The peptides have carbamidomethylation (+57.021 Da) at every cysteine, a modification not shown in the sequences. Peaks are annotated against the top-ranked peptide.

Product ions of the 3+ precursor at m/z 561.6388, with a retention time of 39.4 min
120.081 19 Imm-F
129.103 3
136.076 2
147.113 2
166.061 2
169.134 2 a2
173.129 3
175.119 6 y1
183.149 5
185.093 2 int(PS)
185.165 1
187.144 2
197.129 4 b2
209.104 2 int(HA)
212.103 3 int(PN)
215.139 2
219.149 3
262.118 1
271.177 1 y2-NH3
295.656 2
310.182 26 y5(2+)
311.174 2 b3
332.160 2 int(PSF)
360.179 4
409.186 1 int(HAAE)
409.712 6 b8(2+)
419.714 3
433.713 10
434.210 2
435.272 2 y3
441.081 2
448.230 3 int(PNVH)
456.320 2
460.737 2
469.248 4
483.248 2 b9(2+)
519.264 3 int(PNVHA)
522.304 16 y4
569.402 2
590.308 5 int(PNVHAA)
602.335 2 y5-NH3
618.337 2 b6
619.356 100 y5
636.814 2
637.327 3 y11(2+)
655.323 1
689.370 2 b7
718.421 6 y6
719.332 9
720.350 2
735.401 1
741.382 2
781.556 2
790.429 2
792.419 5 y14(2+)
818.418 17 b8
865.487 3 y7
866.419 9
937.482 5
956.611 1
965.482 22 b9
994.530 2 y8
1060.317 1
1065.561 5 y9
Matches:
  VPNVHAAEFVPSFLR	0.99
PTMs: none | Chemical formula: C79H119N21O20 | Theoretical neutral mass: 1681.8940 Da | Mass error: +0.3 ppm | Bonds covered: 12 of 14 | Protein's organism: Homo sapiens | Precursor neutral mass: 1681.895 Da

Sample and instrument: Organism(s): Homo sapiens. Sample conditions: run type: fraction series; strain: Hep3B; material: cells; health: hepatocellular carcinoma; method: Q Exactive, data-dependent LC-MS/MS; fraction: fraction 16. Tandem mass spectra were obtained by HCD.